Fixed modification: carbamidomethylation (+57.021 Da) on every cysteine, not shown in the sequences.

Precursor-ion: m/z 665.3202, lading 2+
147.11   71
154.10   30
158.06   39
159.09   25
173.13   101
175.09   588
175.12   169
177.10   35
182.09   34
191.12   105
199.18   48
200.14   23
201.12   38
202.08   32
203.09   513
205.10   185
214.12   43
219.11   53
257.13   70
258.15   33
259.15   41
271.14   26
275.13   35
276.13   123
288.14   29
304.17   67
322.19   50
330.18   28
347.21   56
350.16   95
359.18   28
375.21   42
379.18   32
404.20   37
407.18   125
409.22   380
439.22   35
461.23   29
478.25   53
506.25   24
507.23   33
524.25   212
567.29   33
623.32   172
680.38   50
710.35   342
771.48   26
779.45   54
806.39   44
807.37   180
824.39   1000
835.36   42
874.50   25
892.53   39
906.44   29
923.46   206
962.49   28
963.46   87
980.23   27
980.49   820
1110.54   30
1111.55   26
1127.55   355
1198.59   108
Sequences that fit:
#1 MAFGVNSVDSFR (prob. 99%)
Formula: C58H88N16O18S; Calculated monoisotopic mass: 1328.6183 Da; Precursor error: +5.7 ppm; Bond coverage: 10 of 11; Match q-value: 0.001; Measured neutral mass: 1328.626 Da; Specificity: one end was not made by the enzyme; Residues whose order the peaks leave open: S10-F11
Labelled peaks: {"y7": 824.39, "y9": 980.49, "a2": 175.09, "b2": 203.09, "y3": 409.22, "y10": 1127.55, "y6": 710.35, "y4": 524.25, "y8": 923.46, "internal FG": 205.10, "y7-NH3": 807.37, "y5": 623.32, "y1": 175.12, "b4": 407.18, "internal AFG": 276.13, "y11": 1198.59, "internal AF-CO": 191.12, "b3": 350.16, "y9-NH3": 963.46, "internal FGV": 304.17, "a5": 478.25, "internal AF": 219.11, "b8": 806.39, "internal VN": 214.12, "internal AFGV": 375.21, "internal FG-CO": 177.10, "y4-NH3": 507.23, "a4": 379.18, "internal NS": 202.08, "y10-NH3": 1110.54, "y8-NH3": 906.44, "internal GVN": 271.14, "b5": 506.25}

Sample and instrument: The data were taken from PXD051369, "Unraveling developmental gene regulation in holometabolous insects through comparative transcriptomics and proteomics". Origin (species): Bombyx mori. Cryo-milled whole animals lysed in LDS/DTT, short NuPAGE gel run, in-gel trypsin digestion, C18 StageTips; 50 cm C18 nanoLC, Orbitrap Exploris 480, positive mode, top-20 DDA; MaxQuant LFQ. Recorded for this sample: material: whole animal; time: egg, freshly laid (white); stage: egg. Digestion protease: trypsin. Spectra were recorded on Orbitrap Exploris 480 using HCD fragmentation.